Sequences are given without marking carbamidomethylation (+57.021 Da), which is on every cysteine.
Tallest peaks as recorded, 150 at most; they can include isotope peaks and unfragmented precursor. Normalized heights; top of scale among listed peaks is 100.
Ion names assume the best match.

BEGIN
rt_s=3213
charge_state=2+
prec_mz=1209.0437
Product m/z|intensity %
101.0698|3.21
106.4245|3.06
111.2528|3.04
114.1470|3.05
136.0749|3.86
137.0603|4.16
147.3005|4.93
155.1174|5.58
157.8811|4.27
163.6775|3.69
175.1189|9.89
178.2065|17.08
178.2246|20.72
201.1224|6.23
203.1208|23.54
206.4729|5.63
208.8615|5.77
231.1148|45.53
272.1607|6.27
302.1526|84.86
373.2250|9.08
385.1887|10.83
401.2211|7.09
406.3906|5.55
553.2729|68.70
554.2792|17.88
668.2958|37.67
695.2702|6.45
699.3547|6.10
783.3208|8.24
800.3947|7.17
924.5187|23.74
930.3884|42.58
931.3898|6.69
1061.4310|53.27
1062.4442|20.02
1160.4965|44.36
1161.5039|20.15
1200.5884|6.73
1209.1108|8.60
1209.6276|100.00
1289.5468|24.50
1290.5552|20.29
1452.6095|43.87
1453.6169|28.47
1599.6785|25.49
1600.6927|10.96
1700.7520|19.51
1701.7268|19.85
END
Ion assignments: y1 at 175.1189, y5 at 553.2729, y6 at 668.2958, y7 at 783.3208, y8 at 930.3884, y9 at 1061.4310, y10 at 1160.4965, y11 at 1289.5468, y12 at 1452.6095, y13 at 1599.6785, b2 at 231.1148, b3 at 302.1526, b4 at 401.2211, b7-H2O at 699.3547, b8-H2O at 800.3947, a2 at 203.1208, a4 at 373.2250, internal VT at 201.1224, internal AVT at 272.1607, imm. Q at 101.0698, imm. Y at 136.0749, y5 13C at 554.2792, y8 13C at 931.3898, y9 13C at 1062.4442, y10 13C at 1161.5039, y11 13C at 1290.5552, y12 13C at 1453.6169, y13 13C at 1600.6927
Peptide: VMAVTSQTFYEVMFDDGSFSR (confidence 99%)
PTMs: none | Elemental formula: C107H157N25O35S2 | Monoisotopic mass: 2416.0715 Da

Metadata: Data were collected with HCD fragmentation on Orbitrap Fusion ETD. These are synthetic peptides, not a digest.